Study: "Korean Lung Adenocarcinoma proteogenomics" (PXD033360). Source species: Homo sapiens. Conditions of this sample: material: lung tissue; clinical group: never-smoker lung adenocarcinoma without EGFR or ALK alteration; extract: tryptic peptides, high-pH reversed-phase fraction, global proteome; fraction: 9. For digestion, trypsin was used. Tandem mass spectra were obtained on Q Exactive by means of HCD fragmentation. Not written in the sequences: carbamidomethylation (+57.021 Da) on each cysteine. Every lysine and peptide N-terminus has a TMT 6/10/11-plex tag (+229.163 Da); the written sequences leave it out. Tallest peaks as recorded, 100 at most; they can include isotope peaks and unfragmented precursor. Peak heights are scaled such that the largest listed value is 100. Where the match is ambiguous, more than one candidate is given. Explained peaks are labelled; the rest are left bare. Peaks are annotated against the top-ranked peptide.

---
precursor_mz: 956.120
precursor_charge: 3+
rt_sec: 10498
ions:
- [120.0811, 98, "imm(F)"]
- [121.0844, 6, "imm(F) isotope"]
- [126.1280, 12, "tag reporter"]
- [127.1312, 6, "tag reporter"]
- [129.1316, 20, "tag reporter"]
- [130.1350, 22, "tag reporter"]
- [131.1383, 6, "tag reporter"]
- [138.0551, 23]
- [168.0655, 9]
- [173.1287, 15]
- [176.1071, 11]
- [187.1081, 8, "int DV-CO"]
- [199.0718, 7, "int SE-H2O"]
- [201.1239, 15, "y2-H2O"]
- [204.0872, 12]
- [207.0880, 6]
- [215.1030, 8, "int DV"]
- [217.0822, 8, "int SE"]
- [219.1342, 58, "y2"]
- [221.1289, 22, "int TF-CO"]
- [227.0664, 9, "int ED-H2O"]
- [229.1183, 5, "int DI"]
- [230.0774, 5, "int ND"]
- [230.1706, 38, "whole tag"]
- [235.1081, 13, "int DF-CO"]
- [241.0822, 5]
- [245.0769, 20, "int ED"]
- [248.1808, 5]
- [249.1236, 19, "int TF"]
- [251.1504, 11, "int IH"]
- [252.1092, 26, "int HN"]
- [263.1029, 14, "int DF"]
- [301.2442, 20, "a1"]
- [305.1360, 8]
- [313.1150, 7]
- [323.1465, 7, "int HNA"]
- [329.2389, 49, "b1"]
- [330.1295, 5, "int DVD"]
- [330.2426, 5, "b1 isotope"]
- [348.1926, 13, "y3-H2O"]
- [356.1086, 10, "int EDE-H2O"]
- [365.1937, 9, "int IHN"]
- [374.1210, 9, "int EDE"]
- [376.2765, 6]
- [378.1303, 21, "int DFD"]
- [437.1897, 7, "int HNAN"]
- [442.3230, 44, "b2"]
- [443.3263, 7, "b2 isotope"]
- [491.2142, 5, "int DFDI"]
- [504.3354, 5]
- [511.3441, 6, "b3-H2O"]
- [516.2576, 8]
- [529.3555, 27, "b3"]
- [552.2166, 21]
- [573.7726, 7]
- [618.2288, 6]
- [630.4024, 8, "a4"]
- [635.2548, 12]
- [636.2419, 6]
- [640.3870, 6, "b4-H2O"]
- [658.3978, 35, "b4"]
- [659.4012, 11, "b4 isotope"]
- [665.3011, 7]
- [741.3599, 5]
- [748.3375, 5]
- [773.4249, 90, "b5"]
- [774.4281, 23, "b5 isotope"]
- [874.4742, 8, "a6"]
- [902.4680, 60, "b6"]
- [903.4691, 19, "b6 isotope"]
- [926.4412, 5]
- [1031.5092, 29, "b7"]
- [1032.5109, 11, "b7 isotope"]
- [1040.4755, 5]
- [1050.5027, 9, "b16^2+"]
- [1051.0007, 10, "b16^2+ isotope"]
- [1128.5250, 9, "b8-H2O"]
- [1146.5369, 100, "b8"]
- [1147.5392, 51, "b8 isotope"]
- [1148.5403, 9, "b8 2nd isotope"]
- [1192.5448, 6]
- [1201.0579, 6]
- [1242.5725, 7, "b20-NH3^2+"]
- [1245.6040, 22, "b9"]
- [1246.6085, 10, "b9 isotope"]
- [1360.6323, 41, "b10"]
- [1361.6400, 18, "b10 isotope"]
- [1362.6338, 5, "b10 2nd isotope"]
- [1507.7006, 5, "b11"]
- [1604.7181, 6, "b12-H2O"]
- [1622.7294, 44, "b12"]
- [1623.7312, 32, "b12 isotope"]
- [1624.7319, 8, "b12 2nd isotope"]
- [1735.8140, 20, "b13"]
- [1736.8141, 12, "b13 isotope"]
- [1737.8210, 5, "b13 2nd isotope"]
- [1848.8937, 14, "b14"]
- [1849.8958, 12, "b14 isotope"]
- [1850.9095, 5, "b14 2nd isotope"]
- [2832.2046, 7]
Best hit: VLSEDEEDVDFDIIHNANDTFTV
Probability correct: 99%
Molecular formula: C122[13C]4H189N28[15N]O47 | Explained intensity: 87% | Cleavages seen: 16 of 22 | Taxon: Homo sapiens | Neutral mass: 2865.338 Da | Specificity: one end was not made by the enzyme